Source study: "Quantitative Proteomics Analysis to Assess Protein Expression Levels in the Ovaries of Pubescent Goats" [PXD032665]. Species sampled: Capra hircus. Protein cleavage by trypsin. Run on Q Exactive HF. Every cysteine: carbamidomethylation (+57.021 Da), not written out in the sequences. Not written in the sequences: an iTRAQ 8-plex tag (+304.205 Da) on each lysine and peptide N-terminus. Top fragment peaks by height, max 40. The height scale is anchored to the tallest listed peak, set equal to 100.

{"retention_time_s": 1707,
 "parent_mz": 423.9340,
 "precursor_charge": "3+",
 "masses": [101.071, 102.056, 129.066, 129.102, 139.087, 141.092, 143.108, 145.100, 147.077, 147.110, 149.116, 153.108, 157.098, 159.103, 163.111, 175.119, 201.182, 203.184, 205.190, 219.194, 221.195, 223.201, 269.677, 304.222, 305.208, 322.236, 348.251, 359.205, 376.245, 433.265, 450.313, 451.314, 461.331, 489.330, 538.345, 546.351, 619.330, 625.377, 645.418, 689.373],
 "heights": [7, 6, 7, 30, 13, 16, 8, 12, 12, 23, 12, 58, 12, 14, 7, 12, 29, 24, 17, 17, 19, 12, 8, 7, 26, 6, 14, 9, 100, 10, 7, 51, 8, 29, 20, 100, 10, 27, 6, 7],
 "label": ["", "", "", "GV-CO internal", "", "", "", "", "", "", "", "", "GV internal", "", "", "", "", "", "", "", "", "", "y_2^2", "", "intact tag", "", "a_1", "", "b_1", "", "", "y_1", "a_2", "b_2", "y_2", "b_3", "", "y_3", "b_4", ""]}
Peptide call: ALGVSSK
Posterior probability: 99%
Mods: only the fixed ones
Chemical formula: C42[13C]14H100N14[15N]2O16
Theoretical neutral mass: 1268.7914 Da
Intensity explained: 53%
Backbone bonds with an ion: 6 of 6
From protein: Cytoskeleton-associated protein 5 (CKAP5, A0A8C2S3Q1)
Protein's organism: Capra hircus
Order not shown by the fragments: none